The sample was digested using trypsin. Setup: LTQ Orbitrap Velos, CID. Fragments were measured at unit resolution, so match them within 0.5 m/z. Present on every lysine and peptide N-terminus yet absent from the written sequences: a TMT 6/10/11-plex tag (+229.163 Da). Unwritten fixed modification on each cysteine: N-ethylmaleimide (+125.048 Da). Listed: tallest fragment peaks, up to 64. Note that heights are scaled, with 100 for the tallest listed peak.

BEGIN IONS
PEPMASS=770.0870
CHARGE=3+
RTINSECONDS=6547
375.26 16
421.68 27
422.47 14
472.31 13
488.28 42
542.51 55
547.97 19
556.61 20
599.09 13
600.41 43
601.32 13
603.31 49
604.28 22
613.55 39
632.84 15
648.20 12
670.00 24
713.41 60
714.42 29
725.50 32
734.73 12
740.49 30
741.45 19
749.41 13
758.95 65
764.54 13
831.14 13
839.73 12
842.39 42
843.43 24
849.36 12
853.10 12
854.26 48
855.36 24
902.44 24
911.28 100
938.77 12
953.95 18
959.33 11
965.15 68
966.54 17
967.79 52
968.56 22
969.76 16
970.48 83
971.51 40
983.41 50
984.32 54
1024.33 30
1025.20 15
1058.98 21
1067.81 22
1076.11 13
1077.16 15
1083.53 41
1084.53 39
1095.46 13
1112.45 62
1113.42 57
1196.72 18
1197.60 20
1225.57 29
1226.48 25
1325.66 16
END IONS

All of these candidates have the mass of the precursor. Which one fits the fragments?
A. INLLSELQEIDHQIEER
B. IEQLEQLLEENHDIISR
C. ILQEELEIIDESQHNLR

B: IEQLEQLLEENHDIISR. Matched b and y ions stand at 3 for A, 24 for B and 8 for C.

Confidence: high, 99%
Peak annotations:
y3: 375.26
y4: 488.28
y5: 603.31
y6: 740.49
y7: 854.26
y9: 1112.45
y9²⁺: 556.61
y10: 1225.57
y10²⁺: 613.55
y11²⁺: 670.00
b2: 472.31
b3: 600.41
b4: 713.41
b5: 842.39
b6: 970.48
b7: 1083.53
b8: 1196.72
b8²⁺: 599.09
b9: 1325.66
b13²⁺: 911.28
b14²⁺: 967.79
b15²⁺: 1024.33
b16²⁺: 1067.81
y9-NH3: 1095.46
y8 or y16²⁺: 983.41
b3+i: 601.32
y5+i: 604.28
b4+i: 714.42
y6+i: 741.45
b5+i: 843.43
y7+i: 855.36
b6+i: 971.51
y10+i: 1226.48